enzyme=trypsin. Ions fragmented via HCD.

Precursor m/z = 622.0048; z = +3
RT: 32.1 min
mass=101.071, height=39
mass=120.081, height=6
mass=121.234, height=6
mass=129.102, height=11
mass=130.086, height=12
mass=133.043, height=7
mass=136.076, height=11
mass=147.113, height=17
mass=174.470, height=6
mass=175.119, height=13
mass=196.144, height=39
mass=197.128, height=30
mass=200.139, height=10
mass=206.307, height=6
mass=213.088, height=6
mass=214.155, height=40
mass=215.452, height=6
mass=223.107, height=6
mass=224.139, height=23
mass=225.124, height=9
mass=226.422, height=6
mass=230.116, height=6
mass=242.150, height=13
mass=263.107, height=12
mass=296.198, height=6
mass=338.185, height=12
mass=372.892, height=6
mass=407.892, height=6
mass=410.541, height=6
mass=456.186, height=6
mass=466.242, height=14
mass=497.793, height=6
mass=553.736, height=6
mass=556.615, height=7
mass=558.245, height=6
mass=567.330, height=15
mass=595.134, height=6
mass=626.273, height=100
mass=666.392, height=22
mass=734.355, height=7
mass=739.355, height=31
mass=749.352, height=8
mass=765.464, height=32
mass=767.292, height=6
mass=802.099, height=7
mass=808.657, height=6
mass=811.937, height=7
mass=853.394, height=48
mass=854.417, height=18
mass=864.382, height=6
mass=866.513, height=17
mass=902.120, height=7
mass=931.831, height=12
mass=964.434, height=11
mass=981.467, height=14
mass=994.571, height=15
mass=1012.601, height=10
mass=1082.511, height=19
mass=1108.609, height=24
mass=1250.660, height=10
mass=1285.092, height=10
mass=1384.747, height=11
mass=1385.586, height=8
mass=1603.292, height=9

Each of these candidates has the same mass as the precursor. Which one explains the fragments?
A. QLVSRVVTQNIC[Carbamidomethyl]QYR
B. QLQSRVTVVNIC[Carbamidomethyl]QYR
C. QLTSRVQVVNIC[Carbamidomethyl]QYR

The answer is A, QLVSRVVTQNIC[Carbamidomethyl]QYR. Matches (b and y ions) = 10 for A, 8 for B and 8 for C.

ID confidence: confident
Fragment annotation: 101.071: a1; 133.043: Imm-C(cam); 136.076: Imm-Y; 175.119: y1; 214.155: a2; 224.139: b2-H2O; 225.124: b2-NH3; 230.116: int(TQ); 242.150: b2; 338.185: y2; 466.242: y3; 497.793: b9-NH3++; 567.330: b5-NH3; 626.273: y4; 666.392: b6-NH3; 739.355: y5; 765.464: b7-NH3; 811.937: y13++; 853.394: y6; 866.513: b8-NH3; 964.434: y7-NH3; 981.467: y7; 994.571: b9-NH3; 1082.511: y8; 1108.609: b10-NH3